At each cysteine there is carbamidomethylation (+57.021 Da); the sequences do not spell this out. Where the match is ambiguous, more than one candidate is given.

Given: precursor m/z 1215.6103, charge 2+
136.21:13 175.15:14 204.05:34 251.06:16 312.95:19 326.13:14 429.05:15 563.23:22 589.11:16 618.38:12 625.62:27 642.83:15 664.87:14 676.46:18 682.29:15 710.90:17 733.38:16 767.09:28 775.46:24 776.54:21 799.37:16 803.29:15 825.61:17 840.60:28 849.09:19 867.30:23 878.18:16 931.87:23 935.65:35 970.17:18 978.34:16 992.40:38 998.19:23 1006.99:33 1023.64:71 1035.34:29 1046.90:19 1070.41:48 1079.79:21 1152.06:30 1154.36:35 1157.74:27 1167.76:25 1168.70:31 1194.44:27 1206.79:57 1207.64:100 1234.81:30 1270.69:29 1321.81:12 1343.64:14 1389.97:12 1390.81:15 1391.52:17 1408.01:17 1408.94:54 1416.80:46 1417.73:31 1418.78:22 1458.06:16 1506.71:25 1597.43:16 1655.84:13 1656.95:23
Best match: KYGVDLVCFTSHPTTVIYSSR
Probability correct: 0.99
Other contenders: none
Elemental formula: C109H168N28O33S | Theoretical neutral mass: 2429.2049 Da | Bonds covered: 10 of 20 | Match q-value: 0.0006 | Neutral mass: 2429.206 Da
Assignments: imm(Y) 136.21 | y1 175.15 | b5 563.23 | b6 676.46 | b7 775.46 | y7 825.61 | y15(2+) 878.18 | b8 935.65 | y17(2+) 992.40 | y9 1023.64 | y19(2+) 1070.41 | prec-18(2+) 1206.79 | b11 1270.69 | b12-17 1390.81 | y14 1655.84

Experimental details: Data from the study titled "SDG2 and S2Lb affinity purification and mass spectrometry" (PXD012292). Sample: Arabidopsis thaliana. Recorded for this sample: material: seedlings; time: 10 days old. Peptides were produced with trypsin as the protease. Measured on Orbitrap Fusion. Fragment masses are of low resolution, good to about 0.5 m/z.